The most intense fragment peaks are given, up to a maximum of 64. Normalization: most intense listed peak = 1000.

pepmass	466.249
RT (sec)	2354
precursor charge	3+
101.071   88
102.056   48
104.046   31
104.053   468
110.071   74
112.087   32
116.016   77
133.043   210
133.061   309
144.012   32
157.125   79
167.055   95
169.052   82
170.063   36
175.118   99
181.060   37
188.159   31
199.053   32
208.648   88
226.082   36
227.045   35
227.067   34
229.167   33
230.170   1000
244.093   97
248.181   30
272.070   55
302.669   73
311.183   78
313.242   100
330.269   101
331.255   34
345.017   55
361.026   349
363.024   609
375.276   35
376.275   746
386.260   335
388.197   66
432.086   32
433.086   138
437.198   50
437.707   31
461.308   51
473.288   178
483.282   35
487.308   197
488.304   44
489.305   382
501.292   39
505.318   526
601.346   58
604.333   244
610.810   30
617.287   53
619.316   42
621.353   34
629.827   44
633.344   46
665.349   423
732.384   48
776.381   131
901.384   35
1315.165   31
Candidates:
* MK(tmt)DQC(cam)EK(tmt), probability 99%
Calculated mass: 1395.7256 Da
Explained intensity: 55%
Backbone bonds with an ion: 6 of 6
Order not fixed by the main ion series: none
Peak annotations:
230.17	cleaved tag
376.28	y1
505.32	y2
104.05	immonium M
665.35	y3
489.31	b2
604.33	b3
133.04	immonium C(cam)
487.31	y2-H2O
776.38	y4-NH3
101.07	immonium Q
302.67	b3^2
388.20	y4-H2O^2
601.35	internal K(tmt)DQ
461.31	a2
102.06	immonium E
732.38	b4
633.34	y6^2
437.71	b5-H2O^2

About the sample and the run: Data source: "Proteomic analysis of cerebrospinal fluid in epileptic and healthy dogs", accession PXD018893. The origin of the sample is Canis lupus familiaris. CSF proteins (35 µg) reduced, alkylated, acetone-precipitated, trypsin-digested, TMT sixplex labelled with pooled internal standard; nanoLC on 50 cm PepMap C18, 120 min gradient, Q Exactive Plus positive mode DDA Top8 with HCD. Digested with trypsin. Instrument for these spectra: Q Exactive Plus.